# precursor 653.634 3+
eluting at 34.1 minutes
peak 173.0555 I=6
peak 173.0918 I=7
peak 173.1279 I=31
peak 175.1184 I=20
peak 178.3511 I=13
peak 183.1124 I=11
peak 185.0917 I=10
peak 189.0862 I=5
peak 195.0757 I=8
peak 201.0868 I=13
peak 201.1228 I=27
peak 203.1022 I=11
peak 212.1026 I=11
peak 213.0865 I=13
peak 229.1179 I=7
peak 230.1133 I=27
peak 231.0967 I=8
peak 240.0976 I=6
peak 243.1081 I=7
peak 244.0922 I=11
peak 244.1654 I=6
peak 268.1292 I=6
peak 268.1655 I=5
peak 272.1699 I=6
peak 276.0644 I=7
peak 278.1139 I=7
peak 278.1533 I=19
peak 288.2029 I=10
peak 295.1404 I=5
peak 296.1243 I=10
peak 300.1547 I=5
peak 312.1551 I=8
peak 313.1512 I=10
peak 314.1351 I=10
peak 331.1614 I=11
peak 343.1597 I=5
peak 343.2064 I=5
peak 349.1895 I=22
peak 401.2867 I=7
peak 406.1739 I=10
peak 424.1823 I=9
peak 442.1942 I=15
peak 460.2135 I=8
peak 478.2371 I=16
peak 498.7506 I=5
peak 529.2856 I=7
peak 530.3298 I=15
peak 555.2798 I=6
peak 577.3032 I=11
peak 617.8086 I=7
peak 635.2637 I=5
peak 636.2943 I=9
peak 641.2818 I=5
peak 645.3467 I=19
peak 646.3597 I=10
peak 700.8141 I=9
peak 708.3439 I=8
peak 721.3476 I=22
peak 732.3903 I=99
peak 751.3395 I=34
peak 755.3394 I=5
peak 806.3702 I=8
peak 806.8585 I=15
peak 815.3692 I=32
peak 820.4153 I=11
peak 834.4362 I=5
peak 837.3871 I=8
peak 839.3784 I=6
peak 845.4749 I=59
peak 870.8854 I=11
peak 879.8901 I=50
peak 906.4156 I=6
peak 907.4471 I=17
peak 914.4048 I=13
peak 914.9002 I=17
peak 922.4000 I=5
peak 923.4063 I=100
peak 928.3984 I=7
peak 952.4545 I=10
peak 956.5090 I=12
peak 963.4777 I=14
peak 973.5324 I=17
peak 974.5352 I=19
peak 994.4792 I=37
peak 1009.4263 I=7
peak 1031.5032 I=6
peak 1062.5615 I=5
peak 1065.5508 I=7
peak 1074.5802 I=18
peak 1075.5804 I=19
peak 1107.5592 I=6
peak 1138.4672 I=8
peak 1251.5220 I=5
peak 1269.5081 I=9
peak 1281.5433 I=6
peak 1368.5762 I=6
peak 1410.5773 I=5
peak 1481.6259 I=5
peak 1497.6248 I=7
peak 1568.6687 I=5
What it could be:
1. LSEQTERYDEMVEAMK, 0.99
Chemical formula: C81H131N21O31S2
Calculated monoisotopic mass: 1957.8761 Da
Bond coverage: 12 of 15
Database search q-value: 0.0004
Annotated peaks:
- a2, 173.1279
- b2-H2O, 183.1124
- b2, 201.1228
- y2, 278.1533
- internal VEA, 300.1547
- b3-H2O, 312.1551
- y3, 349.1895
- y4, 478.2371
- y5, 577.3032
- y10++, 636.2943
- y11++, 700.8141
- y6, 708.3439
- y12++, 751.3395
- y13-H2O++, 806.3702
- y13-NH3++, 806.8585
- y13++, 815.3692
- y7, 837.3871
- y14-H2O++, 870.8854
- y14++, 879.8901
- y15-H2O++, 914.4048
- y15-NH3++, 914.9002
- y15++, 923.4063
Apparently also in the isolation window: ETTQLSDEILR (2+), giving y1 175.1184, b2 231.0967, y2 288.2029, y3 401.2867, y4 530.3298, y6 732.3903, y7 845.4749, y8 973.5324, y9 1074.5802

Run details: The sample under study is from Arabidopsis thaliana. Proteins were digested with trypsin. Instrument = Orbitrap Fusion Lumos; fragmentation = HCD.